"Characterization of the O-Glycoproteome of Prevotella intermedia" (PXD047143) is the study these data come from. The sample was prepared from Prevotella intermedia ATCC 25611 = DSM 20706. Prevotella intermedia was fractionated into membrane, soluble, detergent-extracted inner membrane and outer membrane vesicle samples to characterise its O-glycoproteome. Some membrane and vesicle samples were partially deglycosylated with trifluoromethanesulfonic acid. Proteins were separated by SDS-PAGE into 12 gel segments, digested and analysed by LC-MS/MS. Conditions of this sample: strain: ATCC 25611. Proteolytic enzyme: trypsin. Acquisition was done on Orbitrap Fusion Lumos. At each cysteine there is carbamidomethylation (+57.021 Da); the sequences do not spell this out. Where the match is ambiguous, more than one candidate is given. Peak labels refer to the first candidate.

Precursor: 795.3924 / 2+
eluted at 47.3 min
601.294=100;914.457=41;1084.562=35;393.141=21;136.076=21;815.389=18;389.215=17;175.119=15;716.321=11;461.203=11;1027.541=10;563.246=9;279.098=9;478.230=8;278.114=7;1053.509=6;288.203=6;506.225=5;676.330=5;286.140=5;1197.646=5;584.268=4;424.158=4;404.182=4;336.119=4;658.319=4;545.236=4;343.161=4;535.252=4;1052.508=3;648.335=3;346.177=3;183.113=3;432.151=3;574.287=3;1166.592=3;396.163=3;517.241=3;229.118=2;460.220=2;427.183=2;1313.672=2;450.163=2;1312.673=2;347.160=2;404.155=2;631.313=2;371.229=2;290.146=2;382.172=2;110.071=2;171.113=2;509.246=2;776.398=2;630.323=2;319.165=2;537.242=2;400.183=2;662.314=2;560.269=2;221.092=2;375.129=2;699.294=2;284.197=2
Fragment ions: 601.29 y5, 914.46 y8, 1084.56 y10, 393.14 b4, 136.08 imm(Y), 815.39 y7, 389.22 y3, 175.12 y1, 716.32 y6, 1027.54 y9, 563.25 b6, 279.10 internal YD, 478.23 a5, 278.11 b3, 506.23 b5, 676.33 b7, 286.14 internal DLG, 1197.65 y11, 584.27 y5-NH3, 336.12 internal GYD, 658.32 b7-H2O, 545.24 b6-H2O, 535.25 a6, 648.34 a7, 229.12 internal DL, 427.18 internal VDPD, 1313.67 y12 13C, 1312.67 y12, 290.15 y2, 171.11 internal LG, 221.09 internal GY, 375.13 b4-H2O, 699.29 y6-NH3, 284.20 internal LGI
Suggested sequence: GGYDLGIVVDPDVDR
Estimated confidence: 0.50
Runners-up: GGYDIGIVVDPDVDR (prob. 0.50)
Precursor neutral mass: 1588.770 Da
Likely interfering peptide: GNDHIFELMEDLR/2 at m/z 794.87, with 288.20 y2, 424.16 b4, 537.24 b5, 776.40 y6, 1052.51 y8